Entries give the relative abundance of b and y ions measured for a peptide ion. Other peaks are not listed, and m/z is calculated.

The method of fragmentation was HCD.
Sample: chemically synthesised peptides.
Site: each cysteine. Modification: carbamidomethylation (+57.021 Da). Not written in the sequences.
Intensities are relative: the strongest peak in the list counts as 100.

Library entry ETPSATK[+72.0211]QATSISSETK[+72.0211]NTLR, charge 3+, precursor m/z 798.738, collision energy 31
175.119	60 [y1]
231.098	90 [b2]
288.203	19 [y2]
352.208	4 [y5²⁺]
389.251	18 [y3]
402.732	7 [y6²⁺]
458.225	30 [b8²⁺]
493.743	13 [b9²⁺]
503.294	31 [y4]
510.770	3 [y8²⁺]
554.286	10 [y9²⁺]
587.267	21 [b6]
654.344	7 [y11²⁺]
687.841	4 [b13²⁺]
703.410	39 [y5]
731.357	3 [b14²⁺]
787.383	8 [b7]
804.415	2 [y14²⁺]
804.457	73 [y6]
904.473	1 [y15²⁺]
915.442	14 [b8]
933.500	36 [y7]
986.479	11 [b9]
1020.532	55 [y8]
1082.558	5 [y19²⁺]
1087.527	7 [b10]
1107.564	100 [y9]
1220.648	20 [y10]
1287.643	1 [b12]
1307.680	16 [y11]
1408.728	12 [y12]
1479.765	8 [y13]
1607.823	1 [y14]
1691.797	1 [b16]

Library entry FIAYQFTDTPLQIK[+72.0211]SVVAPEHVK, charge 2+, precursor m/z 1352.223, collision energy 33
261.160	46 [b2]
332.197	56 [b3]
383.240	19 [y3]
495.260	15 [b4]
609.336	100 [y5]
623.319	15 [b5]
680.373	52 [y6]
779.441	33 [y7]
965.541	31 [y9]
1165.658	16 [y10]
1278.742	23 [y11]
1616.937	39 [y14]

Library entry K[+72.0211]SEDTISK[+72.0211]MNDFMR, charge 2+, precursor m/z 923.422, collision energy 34
175.119	100 [y1]
288.155	9 [b2]
306.159	3 [y2]
417.198	8 [b3]
453.228	12 [y3]
532.225	3 [b4]
682.298	7 [y5]
813.338	9 [y6]
1013.454	10 [y7]
1100.486	40 [y8]
1213.570	14 [y9]
1314.618	7 [y10]
1429.645	10 [y11]
1558.688	9 [y12]
1645.720	7 [y13]

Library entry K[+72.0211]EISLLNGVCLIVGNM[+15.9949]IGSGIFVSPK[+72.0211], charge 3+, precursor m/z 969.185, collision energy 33
110.071	10 [y1²⁺]
330.166	63 [b2]
443.250	11 [b3]
502.287	21 [y4]
530.282	100 [b4]
870.493	11 [b7]
927.515	39 [b8]
1026.583	25 [b9]
1072.558	13 [b20²⁺]

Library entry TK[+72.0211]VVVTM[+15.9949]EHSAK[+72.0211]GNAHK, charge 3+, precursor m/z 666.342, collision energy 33
147.113	17 [y1]
201.123	7 [b3²⁺]
284.172	11 [y2]
300.192	8 [b5²⁺]
302.171	100 [b2]
355.209	5 [y3]
401.239	38 [b3]
469.252	3 [y4]
500.308	5 [b4]
511.262	4 [y9²⁺]
526.273	13 [y5]
557.284	4 [b9²⁺]
575.784	1 [y10²⁺]
599.376	1 [b5]
649.301	5 [y11²⁺]
699.825	26 [y12²⁺]
726.389	7 [y6]
749.359	24 [y13²⁺]
797.426	9 [y7]
798.894	34 [y14²⁺]
848.428	34 [y15²⁺]
884.458	28 [y8]
1021.517	18 [y9]
1150.560	11 [y10]
1297.595	3 [y11]
1398.643	5 [y12]

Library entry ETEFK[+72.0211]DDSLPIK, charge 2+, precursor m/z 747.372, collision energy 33
147.113	40 [y1]
231.098	11 [b2]
260.197	37 [y2]
357.250	100 [y3]
360.140	12 [b3]
470.334	10 [y4]
494.271	4 [y8²⁺]
557.366	13 [y5]
567.806	4 [y9²⁺]
672.393	11 [y6]
787.420	56 [y7]
987.536	39 [y8]
1134.604	20 [y9]
1263.647	7 [y10]

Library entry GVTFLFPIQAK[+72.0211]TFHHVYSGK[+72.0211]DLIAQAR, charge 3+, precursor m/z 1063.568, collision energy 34
157.097	14 [b2]
175.119	25 [y1]
258.145	36 [b3]
374.215	8 [y3]
405.213	16 [b4]
445.252	14 [y4]
518.297	15 [b5]
558.336	4 [y5]
647.344	6 [y11²⁺]
665.366	7 [b6]
671.420	35 [y6]
765.407	4 [y13²⁺]
786.447	10 [y7]
833.937	9 [y14²⁺]
957.995	6 [y16²⁺]
1043.584	10 [y9]
1058.053	12 [y17²⁺]
1093.571	27 [y18²⁺]
1130.616	25 [y10]
1157.601	13 [y19²⁺]
1214.143	13 [y20²⁺]
1262.669	100 [y21²⁺]
1293.680	50 [y11]
1336.203	53 [y22²⁺]
1392.745	44 [y23²⁺]
1392.748	44 [y12]
1529.807	46 [y13]
1666.866	23 [y14]
1813.934	10 [y15]
1914.982	5 [y16]

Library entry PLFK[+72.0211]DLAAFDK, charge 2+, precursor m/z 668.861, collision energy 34
147.113	27 [y1]
211.144	83 [b2]
262.140	41 [y2]
358.213	18 [b3]
409.208	34 [y3]
429.242	9 [b7²⁺]
480.245	40 [y4]
490.258	5 [y8²⁺]
551.282	31 [y5]
558.329	16 [b4]
563.793	11 [y9²⁺]
664.366	33 [y6]
673.356	29 [b5]
779.393	51 [y7]
786.440	10 [b6]
857.477	12 [b7]
928.514	7 [b8]
979.509	53 [y8]
1126.578	100 [y9]
1190.609	2 [b10]
1239.662	34 [y10]

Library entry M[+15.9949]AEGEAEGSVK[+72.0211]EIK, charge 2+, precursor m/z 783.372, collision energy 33
147.113	55 [y1]
219.080	100 [b2]
260.197	34 [y2]
348.122	72 [b3]
389.239	25 [y3]
405.144	11 [b4]
534.186	13 [b5]
589.356	40 [y4]
688.424	24 [y5]
775.456	11 [y6]
832.477	85 [y7]
961.520	79 [y8]
1032.557	74 [y9]
1161.600	22 [y10]
1218.621	87 [y11]
1347.664	38 [y12]

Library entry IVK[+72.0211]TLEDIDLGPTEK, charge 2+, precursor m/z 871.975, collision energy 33
147.113	38 [y1]
213.160	15 [b2]
380.198	10 [y7²⁺]
413.276	50 [b3]
474.256	63 [y4]
514.324	23 [b4]
531.277	98 [y5]
550.298	25 [b9²⁺]
615.317	10 [y11²⁺]
644.361	87 [y6]
759.388	51 [y7]
987.499	52 [y9]
1116.542	83 [y10]
1229.626	100 [y11]
1330.674	98 [y12]
1530.790	45 [y13]